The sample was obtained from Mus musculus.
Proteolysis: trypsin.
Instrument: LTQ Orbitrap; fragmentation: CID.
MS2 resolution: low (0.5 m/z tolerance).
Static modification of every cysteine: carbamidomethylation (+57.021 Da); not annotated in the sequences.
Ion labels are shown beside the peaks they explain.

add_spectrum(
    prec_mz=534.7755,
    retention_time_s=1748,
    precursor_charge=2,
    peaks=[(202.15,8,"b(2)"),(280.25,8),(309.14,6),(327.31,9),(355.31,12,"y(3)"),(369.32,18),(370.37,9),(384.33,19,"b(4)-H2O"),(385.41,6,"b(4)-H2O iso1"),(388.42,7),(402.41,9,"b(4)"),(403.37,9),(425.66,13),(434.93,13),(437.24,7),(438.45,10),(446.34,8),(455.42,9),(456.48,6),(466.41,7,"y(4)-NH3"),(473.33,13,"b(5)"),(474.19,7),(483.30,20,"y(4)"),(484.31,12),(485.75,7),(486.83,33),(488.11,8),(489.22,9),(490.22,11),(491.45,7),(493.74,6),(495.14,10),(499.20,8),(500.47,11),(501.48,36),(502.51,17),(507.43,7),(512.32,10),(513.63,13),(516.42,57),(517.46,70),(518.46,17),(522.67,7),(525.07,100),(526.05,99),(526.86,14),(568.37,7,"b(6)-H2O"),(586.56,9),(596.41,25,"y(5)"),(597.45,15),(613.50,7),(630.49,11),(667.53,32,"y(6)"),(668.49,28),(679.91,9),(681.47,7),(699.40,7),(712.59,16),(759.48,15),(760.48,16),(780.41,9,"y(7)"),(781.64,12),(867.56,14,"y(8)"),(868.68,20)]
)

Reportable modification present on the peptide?
Nope.

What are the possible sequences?
NSSLALQQAH, very high

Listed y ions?
y3, y4, y5, y6, y7 and y8.

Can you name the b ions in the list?
b2, b4 and b5.